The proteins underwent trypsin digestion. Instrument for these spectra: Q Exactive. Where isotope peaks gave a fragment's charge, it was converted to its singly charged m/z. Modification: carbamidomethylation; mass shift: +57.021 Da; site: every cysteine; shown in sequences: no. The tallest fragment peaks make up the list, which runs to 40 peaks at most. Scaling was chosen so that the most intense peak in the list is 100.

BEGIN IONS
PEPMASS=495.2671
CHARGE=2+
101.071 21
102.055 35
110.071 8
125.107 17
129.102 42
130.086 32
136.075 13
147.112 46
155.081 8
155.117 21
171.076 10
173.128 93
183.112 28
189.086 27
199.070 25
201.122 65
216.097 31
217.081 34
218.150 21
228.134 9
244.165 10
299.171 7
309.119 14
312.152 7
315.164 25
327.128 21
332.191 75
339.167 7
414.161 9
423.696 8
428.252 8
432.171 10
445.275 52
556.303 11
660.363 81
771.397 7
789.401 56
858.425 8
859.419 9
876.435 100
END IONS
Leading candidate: LSESQINAK [very strong]
Mods: none
Calculated mass: 988.5189 Da
Explained intensity: 87%
Cleavages seen: 7 of 8
Neutral mass: 988.520 Da
Peak assignments:
876.435  y8
173.128  a2
660.363  y6
332.191  y3
201.122  b2
789.401  y7
445.275  y4
147.112  y1
129.102  y1-H2O
102.055  Imm-E
217.081  int SE
130.086  y1-NH3
216.097  int SQ
183.112  b2-H2O
189.086  int SE-CO
315.164  y3-NH3
199.070  int SE-H2O
101.071  Imm-Q
218.150  y2
556.303  y5-NH3
432.171  int SESQ
228.134  int IN
859.419  y8-NH3
858.425  y8-H2O
428.252  y4-NH3
299.171  int INA
771.397  y7-H2O
312.152  b3-H2O